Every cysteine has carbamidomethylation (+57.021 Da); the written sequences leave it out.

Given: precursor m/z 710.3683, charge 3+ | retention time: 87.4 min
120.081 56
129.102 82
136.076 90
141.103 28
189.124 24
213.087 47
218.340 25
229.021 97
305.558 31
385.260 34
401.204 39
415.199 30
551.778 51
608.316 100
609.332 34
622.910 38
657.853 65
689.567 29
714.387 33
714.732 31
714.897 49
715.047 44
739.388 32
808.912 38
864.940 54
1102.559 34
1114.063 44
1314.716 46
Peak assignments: 189.124 [y2 +AV]; 401.204 [y4 +PD]; 1102.559 [b11]; 551.778 [b11(2+)]; 608.316 [b12(2+) +L]; 1314.716 [b13 +V]; 657.853 [b13(2+)]; 714.387 [b14(2+) +I]; 864.940 [b16(2+) +WD]; 415.199 [int IWD]
Best hit: KGRISVGSDSDLVIWDPDAV, probability 0.90
Modifications: none | Calculated mass: 2128.0800 Da | Precursor mass error: +1.4 ppm | Measured neutral mass: 2128.083 Da

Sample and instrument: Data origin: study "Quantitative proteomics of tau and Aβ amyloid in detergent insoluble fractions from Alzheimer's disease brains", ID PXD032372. Organism of origin: Homo sapiens. The sample: material: frontal cortex; clinical group: Alzheimer's disease. The digesting enzyme was Lys-N. MS instrument: Orbitrap Eclipse | fragmentation: HCD.